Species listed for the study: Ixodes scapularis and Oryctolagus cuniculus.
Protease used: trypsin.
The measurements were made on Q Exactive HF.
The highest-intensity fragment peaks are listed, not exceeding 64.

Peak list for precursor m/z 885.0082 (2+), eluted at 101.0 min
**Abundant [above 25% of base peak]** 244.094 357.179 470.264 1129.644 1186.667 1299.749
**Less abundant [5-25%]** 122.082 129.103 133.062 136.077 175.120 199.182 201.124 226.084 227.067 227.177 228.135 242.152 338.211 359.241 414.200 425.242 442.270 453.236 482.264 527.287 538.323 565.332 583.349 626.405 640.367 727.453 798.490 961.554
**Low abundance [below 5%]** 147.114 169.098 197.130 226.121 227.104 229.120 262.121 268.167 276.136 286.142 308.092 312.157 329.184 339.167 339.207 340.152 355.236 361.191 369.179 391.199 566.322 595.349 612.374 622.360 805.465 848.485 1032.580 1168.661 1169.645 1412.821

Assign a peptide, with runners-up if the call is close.
1. DQLLLGPAYATPAVLAR, firm, 99%

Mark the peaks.
136.077 imm Y, 169.098 int. PA, 175.120 y1, 199.182 int. LL-CO, 226.084 b2-H2O, 226.121 int. GPA, 227.067 b2-NH3, 227.177 int. LL, 242.152 int. QL, 244.094 b2, 268.167 int. LGP, 329.184 a3, 339.167 b3-H2O, 339.207 int. LGPA, 340.152 b3-NH3, 355.236 int. QLL, 357.179 b3, 359.241 y3, 442.270 a4, 453.236 b4-NH3, 470.264 b4, 565.332 y11^2, 566.322 b5-NH3, 583.349 b5, 612.374 a6, 622.360 b6-H2O, 626.405 y6, 640.367 b6, 727.453 y7, 798.490 y8, 961.554 y9, 1032.580 y10, 1129.644 y11, 1168.661 y12-H2O, 1169.645 y12-NH3, 1186.667 y12, 1299.749 y13, 1412.821 y14

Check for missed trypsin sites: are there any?
Count: 0.

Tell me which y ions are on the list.
y1, y3, y6, y7, y8, y9, y10, y11, y12, y13 and y14.

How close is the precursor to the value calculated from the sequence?
The calculated m/z is 885.0014, so the error is +7.6 ppm.